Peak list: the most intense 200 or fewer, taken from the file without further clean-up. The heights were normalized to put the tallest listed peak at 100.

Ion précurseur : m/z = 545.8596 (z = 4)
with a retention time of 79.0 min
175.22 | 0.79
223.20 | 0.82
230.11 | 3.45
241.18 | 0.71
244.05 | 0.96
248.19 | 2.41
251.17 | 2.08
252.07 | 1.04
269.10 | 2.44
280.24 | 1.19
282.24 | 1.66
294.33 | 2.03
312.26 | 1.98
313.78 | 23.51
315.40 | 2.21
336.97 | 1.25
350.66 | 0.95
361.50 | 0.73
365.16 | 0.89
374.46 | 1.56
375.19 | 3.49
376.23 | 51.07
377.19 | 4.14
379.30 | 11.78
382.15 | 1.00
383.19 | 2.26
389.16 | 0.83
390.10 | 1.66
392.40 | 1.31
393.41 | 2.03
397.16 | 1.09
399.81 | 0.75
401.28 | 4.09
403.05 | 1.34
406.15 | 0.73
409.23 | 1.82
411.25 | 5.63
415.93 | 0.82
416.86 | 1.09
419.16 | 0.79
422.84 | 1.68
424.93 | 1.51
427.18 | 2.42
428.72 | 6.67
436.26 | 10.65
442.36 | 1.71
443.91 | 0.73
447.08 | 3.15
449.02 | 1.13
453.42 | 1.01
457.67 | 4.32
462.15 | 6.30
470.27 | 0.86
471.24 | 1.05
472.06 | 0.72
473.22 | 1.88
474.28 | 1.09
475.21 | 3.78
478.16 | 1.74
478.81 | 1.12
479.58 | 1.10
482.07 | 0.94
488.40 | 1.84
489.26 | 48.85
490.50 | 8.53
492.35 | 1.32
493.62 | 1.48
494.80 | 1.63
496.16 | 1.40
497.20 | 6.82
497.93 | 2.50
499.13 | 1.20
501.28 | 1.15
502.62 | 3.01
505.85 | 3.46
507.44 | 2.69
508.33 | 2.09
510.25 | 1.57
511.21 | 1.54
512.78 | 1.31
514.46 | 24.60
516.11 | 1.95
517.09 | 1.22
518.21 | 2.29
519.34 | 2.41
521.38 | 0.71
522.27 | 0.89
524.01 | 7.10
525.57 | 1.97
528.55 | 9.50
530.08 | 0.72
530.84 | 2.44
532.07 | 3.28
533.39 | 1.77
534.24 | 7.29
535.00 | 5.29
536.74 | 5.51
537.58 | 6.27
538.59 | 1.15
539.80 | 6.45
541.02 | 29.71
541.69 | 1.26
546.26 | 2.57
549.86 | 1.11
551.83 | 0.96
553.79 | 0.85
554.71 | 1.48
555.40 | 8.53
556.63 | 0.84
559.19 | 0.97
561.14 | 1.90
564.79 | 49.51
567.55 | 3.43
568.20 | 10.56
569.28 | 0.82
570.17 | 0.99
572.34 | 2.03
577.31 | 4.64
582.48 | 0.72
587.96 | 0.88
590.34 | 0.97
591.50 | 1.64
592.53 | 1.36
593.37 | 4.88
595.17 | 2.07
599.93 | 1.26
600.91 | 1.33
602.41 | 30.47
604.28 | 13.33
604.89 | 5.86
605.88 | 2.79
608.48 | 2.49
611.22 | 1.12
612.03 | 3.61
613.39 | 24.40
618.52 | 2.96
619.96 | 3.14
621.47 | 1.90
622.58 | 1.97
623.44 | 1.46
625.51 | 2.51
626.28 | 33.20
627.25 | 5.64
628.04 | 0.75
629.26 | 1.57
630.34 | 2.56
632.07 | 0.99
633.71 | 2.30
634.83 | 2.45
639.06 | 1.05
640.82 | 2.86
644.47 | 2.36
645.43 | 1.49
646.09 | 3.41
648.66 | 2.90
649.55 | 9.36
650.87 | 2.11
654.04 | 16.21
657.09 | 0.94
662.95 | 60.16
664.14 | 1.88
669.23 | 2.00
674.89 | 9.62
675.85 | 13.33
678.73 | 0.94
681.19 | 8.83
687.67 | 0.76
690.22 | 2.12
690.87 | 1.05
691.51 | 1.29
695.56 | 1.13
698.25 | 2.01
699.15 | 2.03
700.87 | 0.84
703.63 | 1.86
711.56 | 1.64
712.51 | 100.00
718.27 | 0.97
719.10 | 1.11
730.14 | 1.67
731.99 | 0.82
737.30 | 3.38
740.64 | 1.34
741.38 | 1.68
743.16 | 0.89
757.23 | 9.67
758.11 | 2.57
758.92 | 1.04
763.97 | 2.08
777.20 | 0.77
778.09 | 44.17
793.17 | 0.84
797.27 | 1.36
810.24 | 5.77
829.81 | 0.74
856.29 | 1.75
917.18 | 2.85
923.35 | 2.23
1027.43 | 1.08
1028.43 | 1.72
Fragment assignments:
y1	376.23
y2	489.26
y3	626.28
y3²⁺	313.78
y4	757.23
y7²⁺	528.55
b5²⁺	514.46
b7²⁺	613.39
b8²⁺	662.95
b9²⁺	712.51
b10²⁺	778.09
b11³⁺	564.79
b12³⁺	602.41
y8-H2O²⁺	568.20
b7-H2O²⁺	604.28
b8-H2O²⁺	654.04
y4²⁺ or y8-H2O³⁺	379.30
y1 M+1	377.19
y3 M+1	627.25
y4 M+1	758.11
Proposed peptide: (tmt)-K(tmt)LTLLPTVVMHLK(tmt) - 0.99
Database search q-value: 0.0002
Species: Mus musculus
Measured neutral mass: 2179.409 Da

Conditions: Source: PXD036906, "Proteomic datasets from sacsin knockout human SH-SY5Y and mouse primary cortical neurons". The origin of the sample is Mus musculus. Proteolysis was carried out with trypsin. Method used for fragmentation: CID. MS2 resolution: low (0.5 m/z tolerance).